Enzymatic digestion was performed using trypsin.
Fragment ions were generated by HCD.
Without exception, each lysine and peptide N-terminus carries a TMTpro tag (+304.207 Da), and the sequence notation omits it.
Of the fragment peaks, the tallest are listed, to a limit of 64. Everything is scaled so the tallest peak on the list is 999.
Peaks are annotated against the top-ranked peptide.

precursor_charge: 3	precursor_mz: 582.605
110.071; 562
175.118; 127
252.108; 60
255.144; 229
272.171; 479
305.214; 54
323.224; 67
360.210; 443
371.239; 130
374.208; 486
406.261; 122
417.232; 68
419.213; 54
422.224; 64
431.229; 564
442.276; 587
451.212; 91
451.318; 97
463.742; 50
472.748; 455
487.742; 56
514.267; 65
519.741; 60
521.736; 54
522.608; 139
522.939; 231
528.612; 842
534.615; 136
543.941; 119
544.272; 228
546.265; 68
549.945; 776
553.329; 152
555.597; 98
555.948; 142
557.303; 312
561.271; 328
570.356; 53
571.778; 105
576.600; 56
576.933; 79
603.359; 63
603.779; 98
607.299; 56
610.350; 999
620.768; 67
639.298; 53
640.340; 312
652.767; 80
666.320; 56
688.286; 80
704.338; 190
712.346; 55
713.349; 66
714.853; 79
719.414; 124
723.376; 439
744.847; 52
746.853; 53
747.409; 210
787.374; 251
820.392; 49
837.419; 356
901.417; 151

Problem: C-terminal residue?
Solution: Arginine, written R.

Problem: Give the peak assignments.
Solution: 175.118 = y1; 272.171 = y2; 371.239 = y3; 442.276 = y4; 557.303 = y5; 704.338 = y6; 406.261 = b1; 553.329 = b2; 610.350 = b3; 747.409 = b4; 374.208 = b4(2+); 431.229 = b5(2+); 521.736 = b6(2+); 652.767 = b8(2+); 688.286 = b9(2+); 255.144 = y2-NH3; 640.340 = y6-CH4SO; 787.374 = y7-H3PO4; 901.417 = y8-H3PO4; 451.212 = y8-H3PO4(2+); 519.741 = y9-H3PO4(2+); 422.224 = b5-H2O(2+); 472.748 = b6-H3PO4(2+); 546.265 = b7-H3PO4(2+); 603.779 = b8-H3PO4(2+); 639.298 = b9-H3PO4(2+); 719.414 = a4; 549.945 = parent-H3PO4(3+); 561.271 = parent-CH4SO(3+); 576.600 = parent-H2O(3+); 576.933 = parent-NH3(3+); 252.108 = int HN; 110.071 = immonium H; 305.214 = tag ion

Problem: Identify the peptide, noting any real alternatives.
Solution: TFGHNT(+79.97)M(+15.99)DAVPR
ID confidence: 99%

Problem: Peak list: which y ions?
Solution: y1, y2, y3, y4, y5 and y6.

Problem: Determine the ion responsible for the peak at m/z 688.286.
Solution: The peak at m/z 688.286 is assigned to b9(2+), which represents the first 9 residues (TFGHNTMDA), charge 2+.

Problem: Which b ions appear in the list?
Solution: b1, b2, b3, b4, b5, b6, b8 and b9.

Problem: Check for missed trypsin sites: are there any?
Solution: Zero.